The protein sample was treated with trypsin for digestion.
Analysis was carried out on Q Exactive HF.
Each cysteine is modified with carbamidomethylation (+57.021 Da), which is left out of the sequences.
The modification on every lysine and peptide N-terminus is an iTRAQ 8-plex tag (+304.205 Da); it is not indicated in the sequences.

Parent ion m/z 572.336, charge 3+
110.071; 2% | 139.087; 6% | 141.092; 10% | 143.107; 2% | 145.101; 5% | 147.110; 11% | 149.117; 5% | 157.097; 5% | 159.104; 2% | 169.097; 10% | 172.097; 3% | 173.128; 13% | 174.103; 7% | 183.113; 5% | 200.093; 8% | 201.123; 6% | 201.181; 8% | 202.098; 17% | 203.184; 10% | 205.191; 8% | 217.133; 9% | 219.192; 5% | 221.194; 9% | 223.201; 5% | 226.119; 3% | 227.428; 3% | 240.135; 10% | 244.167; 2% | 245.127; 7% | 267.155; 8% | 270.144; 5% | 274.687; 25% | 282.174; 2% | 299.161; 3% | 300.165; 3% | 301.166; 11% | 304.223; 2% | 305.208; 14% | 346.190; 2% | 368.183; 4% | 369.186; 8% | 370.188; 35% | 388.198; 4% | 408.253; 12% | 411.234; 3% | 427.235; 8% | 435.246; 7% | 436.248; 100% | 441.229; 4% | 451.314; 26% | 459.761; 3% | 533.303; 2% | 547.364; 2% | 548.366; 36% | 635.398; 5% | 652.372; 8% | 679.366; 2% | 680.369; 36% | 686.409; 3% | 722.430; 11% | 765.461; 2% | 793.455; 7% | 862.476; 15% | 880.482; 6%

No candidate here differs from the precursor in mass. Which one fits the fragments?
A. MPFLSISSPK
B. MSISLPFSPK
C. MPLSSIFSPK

A, that is, MPFLSISSPK. Matched b and y ions by option: 10 for A, 5 for B and 6 for C.

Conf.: 0.99
Explained peaks:
451.31 → y1
548.37 → y2
274.69 → y2^2
635.40 → y3
722.43 → y4
436.25 → b1
533.30 → b2
680.37 → b3
793.46 → b4
880.48 → b5
862.48 → b5-H2O
408.25 → a1
652.37 → a3
765.46 → a4
173.13 → int. LS-CO
183.11 → int. LS-H2O
201.12 → int. LS
217.13 → int. PF-CO
245.13 → int. PF
305.21 → intact tag